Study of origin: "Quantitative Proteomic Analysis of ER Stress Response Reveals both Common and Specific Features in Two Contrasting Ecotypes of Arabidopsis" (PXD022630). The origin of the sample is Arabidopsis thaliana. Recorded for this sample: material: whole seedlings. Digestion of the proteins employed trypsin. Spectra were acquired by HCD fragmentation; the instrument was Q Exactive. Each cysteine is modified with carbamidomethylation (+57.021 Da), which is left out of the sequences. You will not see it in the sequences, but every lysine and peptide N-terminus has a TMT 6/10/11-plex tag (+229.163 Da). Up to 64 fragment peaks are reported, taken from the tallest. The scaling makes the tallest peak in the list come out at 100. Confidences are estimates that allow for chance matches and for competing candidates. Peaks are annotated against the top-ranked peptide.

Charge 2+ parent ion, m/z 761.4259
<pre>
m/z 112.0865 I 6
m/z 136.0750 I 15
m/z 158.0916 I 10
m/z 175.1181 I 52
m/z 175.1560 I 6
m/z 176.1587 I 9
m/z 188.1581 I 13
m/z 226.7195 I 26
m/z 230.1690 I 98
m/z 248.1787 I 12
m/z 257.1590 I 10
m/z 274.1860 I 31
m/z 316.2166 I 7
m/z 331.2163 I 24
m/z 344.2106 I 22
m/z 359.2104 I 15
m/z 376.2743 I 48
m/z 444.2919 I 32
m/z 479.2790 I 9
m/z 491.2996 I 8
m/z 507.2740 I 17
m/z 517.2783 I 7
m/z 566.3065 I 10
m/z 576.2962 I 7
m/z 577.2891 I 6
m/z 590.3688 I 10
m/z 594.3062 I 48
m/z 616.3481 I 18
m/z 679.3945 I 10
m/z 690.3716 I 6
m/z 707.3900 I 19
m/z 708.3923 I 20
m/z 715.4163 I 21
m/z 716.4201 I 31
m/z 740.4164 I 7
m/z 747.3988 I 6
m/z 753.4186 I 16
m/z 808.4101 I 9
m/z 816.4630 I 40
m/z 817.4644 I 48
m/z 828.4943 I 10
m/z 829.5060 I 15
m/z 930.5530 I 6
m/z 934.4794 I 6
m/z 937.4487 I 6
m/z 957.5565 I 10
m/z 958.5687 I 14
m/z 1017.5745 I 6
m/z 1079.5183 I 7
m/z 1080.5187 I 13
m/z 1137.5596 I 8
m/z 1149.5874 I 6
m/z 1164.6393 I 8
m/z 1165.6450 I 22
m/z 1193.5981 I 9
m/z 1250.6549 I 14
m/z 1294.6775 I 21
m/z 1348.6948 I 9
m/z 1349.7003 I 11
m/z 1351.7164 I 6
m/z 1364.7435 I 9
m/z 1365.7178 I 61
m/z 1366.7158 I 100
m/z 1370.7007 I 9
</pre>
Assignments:
- y1 +R, 175.1181
- y2 +V, 274.1860
- b1 +E, 359.2104
- b3 +GT, 517.2783
- b4 +V, 616.3481
- b5 +V, 715.4163
- b6 +L, 828.4943
- y1-NH3, 158.0916
- y2-NH3, 257.1590
- a1, 331.2163
- imm R-NH3, 112.0865
- imm Y, 136.0750
- intact tag, 230.1690
ID: EGTVVLQYEVR
Chance of being right: 0.99
PTMs: only the fixed ones; Theoretical neutral mass: 1520.8401 Da; Mass error: -1.9 ppm; Intensity explained: 27%; Order not shown by the fragments: G2-T3, Q7-E9